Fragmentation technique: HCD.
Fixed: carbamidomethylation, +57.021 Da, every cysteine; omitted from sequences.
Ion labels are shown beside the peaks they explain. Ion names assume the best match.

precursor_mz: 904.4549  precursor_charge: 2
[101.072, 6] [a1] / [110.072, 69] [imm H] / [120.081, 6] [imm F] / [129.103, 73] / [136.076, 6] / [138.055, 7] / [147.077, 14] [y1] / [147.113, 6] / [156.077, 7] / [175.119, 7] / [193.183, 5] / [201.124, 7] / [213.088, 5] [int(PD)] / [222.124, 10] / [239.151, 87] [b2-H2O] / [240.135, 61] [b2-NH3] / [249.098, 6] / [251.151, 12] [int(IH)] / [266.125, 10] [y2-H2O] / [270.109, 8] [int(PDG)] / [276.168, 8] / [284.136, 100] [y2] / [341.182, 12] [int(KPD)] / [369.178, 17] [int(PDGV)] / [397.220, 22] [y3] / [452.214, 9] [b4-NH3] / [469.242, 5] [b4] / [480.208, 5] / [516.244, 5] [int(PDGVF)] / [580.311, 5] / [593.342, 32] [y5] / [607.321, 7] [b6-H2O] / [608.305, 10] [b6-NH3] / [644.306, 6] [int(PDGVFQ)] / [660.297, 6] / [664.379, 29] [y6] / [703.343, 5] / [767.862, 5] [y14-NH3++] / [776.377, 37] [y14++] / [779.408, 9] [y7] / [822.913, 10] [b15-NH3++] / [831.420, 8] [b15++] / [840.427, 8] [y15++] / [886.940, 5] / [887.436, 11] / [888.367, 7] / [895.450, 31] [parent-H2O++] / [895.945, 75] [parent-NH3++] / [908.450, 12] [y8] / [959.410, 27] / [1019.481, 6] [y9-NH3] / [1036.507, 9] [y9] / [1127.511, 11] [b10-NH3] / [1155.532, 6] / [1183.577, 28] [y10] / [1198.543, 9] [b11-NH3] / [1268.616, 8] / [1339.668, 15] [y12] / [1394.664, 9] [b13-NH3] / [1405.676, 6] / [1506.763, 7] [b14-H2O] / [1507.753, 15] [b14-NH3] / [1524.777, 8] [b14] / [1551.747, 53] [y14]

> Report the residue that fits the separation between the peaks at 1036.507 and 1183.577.
Gap: 147.070 | Match: phenylalanine (F) | Residue mass: 147.068

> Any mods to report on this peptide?
No.

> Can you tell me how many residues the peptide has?
A total of 16 residues.

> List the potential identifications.
QKPDGVFQEDAPVIHQ
Confidence: 99%
Alternative assignments: none

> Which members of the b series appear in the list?
b4, b14 and b15.

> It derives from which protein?
Complement C3 (C3, P01024), residues 1112 to 1127.

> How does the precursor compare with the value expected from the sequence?
Since the calculated m/z is 904.4523, the error works out to +2.9 ppm.